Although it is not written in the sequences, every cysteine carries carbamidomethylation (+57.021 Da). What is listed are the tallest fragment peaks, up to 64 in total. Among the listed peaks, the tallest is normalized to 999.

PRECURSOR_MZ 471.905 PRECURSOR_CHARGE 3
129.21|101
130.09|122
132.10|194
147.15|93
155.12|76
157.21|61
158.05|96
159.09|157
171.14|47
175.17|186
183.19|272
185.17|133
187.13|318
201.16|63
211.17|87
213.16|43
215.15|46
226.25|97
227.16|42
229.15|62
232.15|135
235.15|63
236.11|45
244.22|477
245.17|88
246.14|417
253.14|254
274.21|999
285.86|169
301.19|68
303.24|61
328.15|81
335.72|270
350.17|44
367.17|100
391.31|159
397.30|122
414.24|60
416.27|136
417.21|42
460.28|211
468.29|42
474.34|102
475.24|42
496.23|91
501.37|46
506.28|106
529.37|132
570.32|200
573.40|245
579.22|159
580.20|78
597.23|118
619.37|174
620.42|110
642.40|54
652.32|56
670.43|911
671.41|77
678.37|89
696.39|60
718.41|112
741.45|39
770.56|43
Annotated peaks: 147.15 y1 +K, 244.22 y2 +P, 391.31 y3 +F, 506.28 y4 +D, 619.37 y5 +L, 718.41 y6 +V, 253.14 b2 +DH, 367.17 b3 +N, 496.23 b4 +E, 597.23 b5 +T, 696.39 b6 +V, 130.09 y1-NH3, 235.15 b2-H2O, 350.17 b3-NH3, 579.22 b5-H2O
Best match: DHNETVVLDFPK
Match probability: 99%
Other candidates: none
Chemical formula: C63H96N16O21
Theoretical neutral mass: 1412.6936 Da
Intensity explained: 23%
Bonds covered: 10 of 11
Protein: Putative Rieske 2Fe-2S iron-sulfur protein MSMEG_6410/MSMEI_6242 (MSMEG_6410, A0R635)
Residues: 364-375
Taxon: Mycolicibacterium smegmatis
Measured neutral mass: 1412.693 Da
Order not shown by the fragments: D1-H2

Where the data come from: Organism(s): Mycolicibacterium smegmatis. Sample details: material: whole cells; medium: Middlebrook 7H9; time: mid-exponential phase (OD600 0.8); genotype: wild type. The digestion used trypsin. Measurements were performed with Orbitrap Fusion as the instrument. Fragment tolerance: 0.5 m/z.